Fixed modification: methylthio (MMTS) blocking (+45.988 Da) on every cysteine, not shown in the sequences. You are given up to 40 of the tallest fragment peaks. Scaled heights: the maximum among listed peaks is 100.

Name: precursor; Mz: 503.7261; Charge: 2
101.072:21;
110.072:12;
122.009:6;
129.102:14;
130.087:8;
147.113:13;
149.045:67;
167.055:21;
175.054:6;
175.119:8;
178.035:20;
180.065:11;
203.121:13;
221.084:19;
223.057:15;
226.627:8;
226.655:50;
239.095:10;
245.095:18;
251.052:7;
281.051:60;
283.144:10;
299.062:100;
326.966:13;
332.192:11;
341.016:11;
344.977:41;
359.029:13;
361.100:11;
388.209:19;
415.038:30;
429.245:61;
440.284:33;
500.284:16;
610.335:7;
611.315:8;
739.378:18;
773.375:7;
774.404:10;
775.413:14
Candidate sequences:
1. CTQQAPGQK (99%)
Modifications: only the fixed ones
Elemental formula: C39H67N13O14S2
Theoretical neutral mass: 1005.4372 Da
Error: +0.5 ppm
Backbone bonds with an ion: 5 of 8
Precursor neutral mass: 1005.438 Da
Order taken from the database: C1-T2, G7-Q8
Identified fragments:
101.072:21 [imm. Q];
110.072:12 [?];
122.009:6 [a1];
129.102:14 [y1-H2O];
130.087:8 [y1-NH3];
147.113:13 [y1];
149.045:67 [?];
167.055:21 [?];
175.054:6 [?];
175.119:8 [?];
178.035:20 [?];
180.065:11 [?];
203.121:13 [?];
221.084:19 [?];
223.057:15 [a2];
226.627:8 [?];
226.655:50 [?];
239.095:10 [?];
245.095:18 [?];
251.052:7 [b2];
281.051:60 [?];
283.144:10 [?];
299.062:100 [?];
326.966:13 [?];
332.192:11 [y3];
341.016:11 [?];
344.977:41 [?];
359.029:13 [?];
361.100:11 [b3-H2O];
388.209:19 [?];
415.038:30 [?];
429.245:61 [y4];
440.284:33 [?];
500.284:16 [y5];
610.335:7 [?];
611.315:8 [y6-NH3];
739.378:18 [y7-NH3];
773.375:7 [?];
774.404:10 [?];
775.413:14 [?]

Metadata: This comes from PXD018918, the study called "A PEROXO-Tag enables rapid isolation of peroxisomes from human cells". Sampled organism(s): Homo sapiens. The sample: strain: HEK293T; material: whole-cell lysate; extract: none (whole-cell digest); pool: Control-PEROXO and HA-PEROXO cells combined, high pH fractionated. Digestion of the proteins employed trypsin. Instrument: Q Exactive HF-X.